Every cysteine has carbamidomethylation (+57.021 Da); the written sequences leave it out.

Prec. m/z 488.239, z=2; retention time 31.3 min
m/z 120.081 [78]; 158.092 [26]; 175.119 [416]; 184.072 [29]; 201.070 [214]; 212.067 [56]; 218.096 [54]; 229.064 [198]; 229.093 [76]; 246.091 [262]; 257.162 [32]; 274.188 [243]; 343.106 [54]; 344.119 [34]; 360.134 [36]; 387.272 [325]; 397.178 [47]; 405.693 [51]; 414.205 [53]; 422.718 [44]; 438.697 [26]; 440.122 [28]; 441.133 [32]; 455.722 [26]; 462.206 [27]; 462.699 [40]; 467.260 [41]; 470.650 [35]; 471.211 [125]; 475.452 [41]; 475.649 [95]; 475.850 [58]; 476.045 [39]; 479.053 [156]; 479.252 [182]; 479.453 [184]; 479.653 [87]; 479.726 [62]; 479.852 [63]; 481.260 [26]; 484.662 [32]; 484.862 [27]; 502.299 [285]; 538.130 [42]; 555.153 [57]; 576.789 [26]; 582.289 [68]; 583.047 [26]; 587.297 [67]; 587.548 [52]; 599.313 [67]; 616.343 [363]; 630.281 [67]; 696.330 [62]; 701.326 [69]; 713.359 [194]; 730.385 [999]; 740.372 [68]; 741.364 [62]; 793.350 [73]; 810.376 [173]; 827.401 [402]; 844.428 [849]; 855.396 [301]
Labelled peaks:
| m/z | ion |
|---|---|
| 175.119 | y1 +R |
| 274.188 | y2 +V |
| 387.272 | y3 +L |
| 502.299 | y4 +D |
| 616.343 | y5 +N |
| 730.385 | y6 +N |
| 844.428 | y7 +N |
| 422.718 | y7²⁺ |
| 246.091 | b2 +MN |
| 360.134 | b3 +N |
| 158.092 | y1-NH3 |
| 257.162 | y2-NH3 |
| 599.313 | y5-NH3 |
| 713.359 | y6-NH3 |
| 827.401 | y7-NH3 |
| 414.205 | y7-NH3²⁺ |
| 229.064 | b2-NH3 |
| 343.106 | b3-NH3 |
| 218.096 | a2 |
| 479.726 | parent-NH3²⁺ |
| 229.093 | internal-NN |
| 344.119 | internal-NND |
Matches:
  MNNNDLVR, almost certain
Mods: none
Calculated monoisotopic mass: 974.4604 Da
Bond coverage: 7 of 7
Protein: Tropomodulin-1 (TMOD1, P28289)
Residues: 333-340
Protein's organism: Homo sapiens
Neutral mass: 974.463 Da

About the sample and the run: The analysed material came from Homo sapiens. Dissociation method: HCD.